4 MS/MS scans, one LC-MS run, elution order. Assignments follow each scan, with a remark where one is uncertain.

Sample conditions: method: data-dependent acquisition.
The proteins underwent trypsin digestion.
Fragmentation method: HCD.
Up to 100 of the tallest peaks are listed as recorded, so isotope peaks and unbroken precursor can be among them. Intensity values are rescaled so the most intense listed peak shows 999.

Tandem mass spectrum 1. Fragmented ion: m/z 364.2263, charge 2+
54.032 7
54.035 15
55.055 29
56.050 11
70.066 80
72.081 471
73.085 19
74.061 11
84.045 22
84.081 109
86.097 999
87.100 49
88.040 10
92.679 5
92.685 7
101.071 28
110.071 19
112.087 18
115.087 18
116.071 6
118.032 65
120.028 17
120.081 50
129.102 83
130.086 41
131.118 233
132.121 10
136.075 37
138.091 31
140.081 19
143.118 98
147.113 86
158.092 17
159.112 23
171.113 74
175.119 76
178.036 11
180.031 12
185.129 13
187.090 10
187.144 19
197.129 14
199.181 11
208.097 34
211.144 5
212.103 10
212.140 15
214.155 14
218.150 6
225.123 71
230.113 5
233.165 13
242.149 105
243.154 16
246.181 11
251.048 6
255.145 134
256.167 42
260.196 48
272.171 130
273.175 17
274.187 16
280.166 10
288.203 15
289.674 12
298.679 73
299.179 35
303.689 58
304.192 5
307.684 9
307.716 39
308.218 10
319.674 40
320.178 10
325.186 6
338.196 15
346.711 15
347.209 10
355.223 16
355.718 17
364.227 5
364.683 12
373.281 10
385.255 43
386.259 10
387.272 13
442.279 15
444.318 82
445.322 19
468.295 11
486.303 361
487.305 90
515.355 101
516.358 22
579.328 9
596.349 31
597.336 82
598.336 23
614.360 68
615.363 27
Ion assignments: 175.119 y1 | 272.171 y2 | 385.255 y3 | 486.303 y4 | 614.360 y6 | 307.684 y6²⁺ | 185.129 b2 | 242.149 b3 | 158.092 y1-NH3 | 255.145 y2-NH3 | 468.295 y4-H2O | 596.349 y6-H2O | 597.336 y6-NH3 | 298.679 y6-H2O²⁺ | 325.186 b4-H2O | 214.155 a3 | 355.223 p-H2O²⁺ | 364.227 p²⁺ | 211.144 int LP | 212.103 int AGT-H2O | 230.113 int AGT | 70.066 imm. P | 74.061 imm. T | 86.097 imm. L/I | 112.087 imm. R-NH3 | 87.100 imm. L/I 13C | 243.154 b3 13C | 273.175 y2 13C | 299.179 y6-H2O²⁺ 13C | 386.259 y3 13C | 487.305 y4 13C | 598.336 y6-NH3 13C | 615.363 y6 13C
Peptide call: LAGTLPR
Estimated probability: 99%
Close rivals: none found
Formula: C32H58N10O9
Error: -1.1 ppm
Bonds covered: 6 of 6
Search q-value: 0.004
Residues whose order the peaks leave open: none

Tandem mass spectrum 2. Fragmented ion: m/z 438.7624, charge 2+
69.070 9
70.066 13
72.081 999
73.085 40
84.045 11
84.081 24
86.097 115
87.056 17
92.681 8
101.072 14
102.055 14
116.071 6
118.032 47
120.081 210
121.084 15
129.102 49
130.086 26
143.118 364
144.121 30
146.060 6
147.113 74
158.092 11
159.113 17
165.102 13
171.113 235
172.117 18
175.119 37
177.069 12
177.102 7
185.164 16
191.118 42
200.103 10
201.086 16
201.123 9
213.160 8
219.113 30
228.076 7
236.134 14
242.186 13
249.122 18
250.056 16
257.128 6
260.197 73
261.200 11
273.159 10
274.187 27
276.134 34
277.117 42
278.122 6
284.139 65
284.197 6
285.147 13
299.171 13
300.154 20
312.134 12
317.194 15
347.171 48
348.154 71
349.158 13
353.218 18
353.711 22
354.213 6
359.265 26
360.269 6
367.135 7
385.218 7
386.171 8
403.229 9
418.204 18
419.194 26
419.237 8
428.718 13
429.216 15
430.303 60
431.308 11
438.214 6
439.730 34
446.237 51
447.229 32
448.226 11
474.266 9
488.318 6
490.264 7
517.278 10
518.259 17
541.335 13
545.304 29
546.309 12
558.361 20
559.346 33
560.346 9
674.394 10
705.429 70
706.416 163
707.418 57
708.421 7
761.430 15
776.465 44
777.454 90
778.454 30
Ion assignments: 147.113 y1 | 260.197 y2 | 359.265 y3 | 430.303 y4 | 559.346 y5 | 706.416 y6 | 353.711 y6²⁺ | 777.454 y7 | 171.113 b2 | 447.229 b4 | 518.259 b5 | 129.102 y1-H2O | 130.086 y1-NH3 | 242.186 y2-H2O | 429.216 b4-H2O | 143.118 a2 | 490.264 a5 | 185.164 int VI-CO | 191.118 int AF-CO | 201.086 int Q(deam)A | 213.160 int VI | 219.113 int AF | 249.122 int FQ(deam)-CO | 277.117 int FQ(deam) | 284.197 int AVI | 300.154 int Q(deam)AV | 348.154 int AFQ(deam) | 419.194 int AFQ(deam)A | 72.081 imm. V | 84.081 imm. K-NH3 | 86.097 imm. L/I | 120.081 imm. F | 73.085 imm. V 13C | 121.084 imm. F 13C | 144.121 a2 13C | 172.117 b2 13C | 261.200 y2 13C | 278.122 int FQ(deam) 13C | 349.158 int AFQ(deam) 13C | 354.213 y6²⁺ 13C | 360.269 y3 13C | 431.308 y4 13C | 560.346 y5 13C | 707.418 y6 13C | 708.421 y6 13C2 | 778.454 y7 13C
Peptide call: VAFQ(deam)AVIK
Estimated probability: 95%
Close rivals: none found
Formula: C42H69N9O11
Error: -1.6 ppm
Bonds covered: 7 of 7
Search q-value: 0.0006
Residues whose order the peaks leave open: none

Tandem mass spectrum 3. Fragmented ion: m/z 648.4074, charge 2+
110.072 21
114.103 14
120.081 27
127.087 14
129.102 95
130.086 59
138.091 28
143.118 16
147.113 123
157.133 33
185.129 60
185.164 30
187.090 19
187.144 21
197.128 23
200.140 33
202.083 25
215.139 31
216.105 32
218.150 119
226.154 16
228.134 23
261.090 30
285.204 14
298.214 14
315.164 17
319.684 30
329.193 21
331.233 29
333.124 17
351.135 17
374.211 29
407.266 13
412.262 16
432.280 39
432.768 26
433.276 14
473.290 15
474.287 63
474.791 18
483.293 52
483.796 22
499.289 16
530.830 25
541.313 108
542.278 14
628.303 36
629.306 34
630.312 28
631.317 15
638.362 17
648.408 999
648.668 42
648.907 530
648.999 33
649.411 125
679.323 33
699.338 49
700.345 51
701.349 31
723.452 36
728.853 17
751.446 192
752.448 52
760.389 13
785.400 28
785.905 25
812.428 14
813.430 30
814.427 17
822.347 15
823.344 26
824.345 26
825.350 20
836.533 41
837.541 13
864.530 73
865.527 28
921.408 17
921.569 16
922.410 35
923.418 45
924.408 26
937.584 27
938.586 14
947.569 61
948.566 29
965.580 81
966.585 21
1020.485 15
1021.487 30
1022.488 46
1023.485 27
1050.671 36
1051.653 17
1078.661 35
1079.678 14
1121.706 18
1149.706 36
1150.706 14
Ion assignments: 147.113 y1 | 218.150 y2 | 331.233 y3 | 432.280 y4 | 412.262 b3 | 541.313 b4 | 638.362 b5 | 319.684 b5²⁺ | 751.446 b6 | 864.530 b7 | 432.768 b7²⁺ | 965.580 b8 | 483.293 b8²⁺ | 1078.661 b9 | 1149.706 b10 | 129.102 y1-H2O | 130.086 y1-NH3 | 200.140 y2-H2O | 947.569 b8-H2O | 474.287 b8-H2O²⁺ | 530.830 b9-H2O²⁺ | 285.204 a2 | 723.452 a6 | 836.533 a7 | 937.584 a8 | 1050.671 a9 | 1121.706 a10 | 648.408 p²⁺ | 157.133 int LA-CO | 185.129 int LA | 187.144 int IT-CO | 197.128 int IT-H2O | 215.139 int IT | 474.791 b8-H2O²⁺ 13C | 483.796 b8²⁺ 13C | 648.907 p²⁺ 13C | 649.411 p²⁺ 13C2 | 752.448 b6 13C | 837.541 a7 13C | 865.527 b7 13C | 938.586 a8 13C | 948.566 b8-H2O 13C | 966.585 b8 13C | 1150.706 b10 13C
Peptide call: (cam)-RVVEPLITLAK
Estimated probability: 40%
Close rivals: RVVE(cam)PLITLAK (confidence 10%)
The peaks do not settle the modification site.

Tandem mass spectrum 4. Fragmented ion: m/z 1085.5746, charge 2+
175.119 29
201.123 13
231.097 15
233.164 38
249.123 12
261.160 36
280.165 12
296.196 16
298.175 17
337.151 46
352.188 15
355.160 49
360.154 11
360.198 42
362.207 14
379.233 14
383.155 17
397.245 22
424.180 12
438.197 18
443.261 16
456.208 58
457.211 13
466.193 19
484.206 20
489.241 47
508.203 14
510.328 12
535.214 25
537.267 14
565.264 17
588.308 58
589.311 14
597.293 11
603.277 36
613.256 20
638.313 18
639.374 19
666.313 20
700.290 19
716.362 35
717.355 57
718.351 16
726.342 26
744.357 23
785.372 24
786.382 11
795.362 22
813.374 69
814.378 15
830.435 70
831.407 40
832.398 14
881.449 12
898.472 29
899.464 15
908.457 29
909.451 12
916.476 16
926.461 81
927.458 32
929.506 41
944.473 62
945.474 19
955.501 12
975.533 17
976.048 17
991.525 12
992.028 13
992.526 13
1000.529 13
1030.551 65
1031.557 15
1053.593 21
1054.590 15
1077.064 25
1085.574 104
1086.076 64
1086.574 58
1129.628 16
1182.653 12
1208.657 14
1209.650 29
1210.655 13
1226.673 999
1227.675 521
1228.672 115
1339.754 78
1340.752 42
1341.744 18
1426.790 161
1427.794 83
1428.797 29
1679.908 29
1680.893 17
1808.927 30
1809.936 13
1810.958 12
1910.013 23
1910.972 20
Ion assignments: 175.119 y1 | 360.198 y3 | 489.241 y4 | 588.308 y5 | 717.355 y6 | 830.435 y7 | 929.506 y8 | 1030.551 y9 | 1129.628 y10 | 1226.673 y11 | 1339.754 y12 | 1426.790 y13 | 1679.908 y16 | 1808.927 y17 | 955.501 y18²⁺ | 261.160 b2 | 362.207 b3 | 744.357 b7 | 944.473 b9 | 1208.657 y11-H2O | 1209.650 y11-NH3 | 726.342 b7-H2O | 813.374 b8-H2O | 926.461 b9-H2O | 233.164 a2 | 716.362 a7 | 916.476 a9 | 1077.064 p-NH3²⁺ | 1085.574 p²⁺ | 201.123 int SI | 231.097 int TE | 249.123 int FT | 280.165 int SIP-H2O | 298.175 int SIP | 383.155 int ED(-h2o)GV | 397.245 int VSIP | 510.328 int PVTVI | 639.374 int PVTVIE | 589.311 y5 13C | 814.378 b8-H2O 13C | 927.458 b9-H2O 13C | 945.474 b9 13C | 1031.557 y9 13C | 1086.076 p²⁺ 13C | 1086.574 p²⁺ 13C2 | 1210.655 y11-NH3 13C | 1227.675 y11 13C | 1228.672 y11 13C2 | 1340.752 y12 13C | 1341.744 y12 13C2 | 1427.794 y13 13C | 1428.797 y13 13C2 | 1809.936 y17 13C
Peptide call: IFTED(-h2o)GVSIPVTVIEVEANR
Estimated probability: 75%
Close rivals: IFTE(-h2o)DGVSIPVTVIEVEANR (confidence 15%)
The peaks do not settle the modification site.